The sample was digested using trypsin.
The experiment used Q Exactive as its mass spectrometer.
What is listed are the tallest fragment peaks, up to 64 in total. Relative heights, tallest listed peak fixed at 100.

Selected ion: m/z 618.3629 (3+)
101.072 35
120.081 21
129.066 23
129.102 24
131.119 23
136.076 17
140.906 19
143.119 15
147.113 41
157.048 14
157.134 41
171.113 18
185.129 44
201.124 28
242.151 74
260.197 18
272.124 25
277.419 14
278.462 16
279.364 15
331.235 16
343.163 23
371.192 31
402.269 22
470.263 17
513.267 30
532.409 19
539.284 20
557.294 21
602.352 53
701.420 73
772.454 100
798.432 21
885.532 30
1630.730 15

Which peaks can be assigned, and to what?
y1 +K: 147.113
y2 +I: 260.197
y3 +A: 331.235
y4 +A: 402.269
y6 +AE: 602.352
y7 +V: 701.420
y8 +A: 772.454
y9 +I: 885.532
b2 +LQ: 242.151
b3 +E: 371.192
b4 +V: 470.263
b5 +S: 557.294
b7 +IQ: 798.432
y1-18: 129.102
b5-18: 539.284
internal-VA-28: 143.119
internal-AI-28: 157.134
internal-VA: 171.113
internal-AI: 185.129
internal-SI: 201.124
internal-AEA: 272.124
internal-AEAA: 343.163
imm(Q): 101.072

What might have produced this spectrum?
{"LQEVSIQVAIAVAEAAIK": 0.99}

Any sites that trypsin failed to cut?
Count: 0.

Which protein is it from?
NAD-dependent malic enzyme 2 (maeA, P45868), residues 535 to 552.

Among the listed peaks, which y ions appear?
y1, y2, y3, y4, y6, y7, y8 and y9.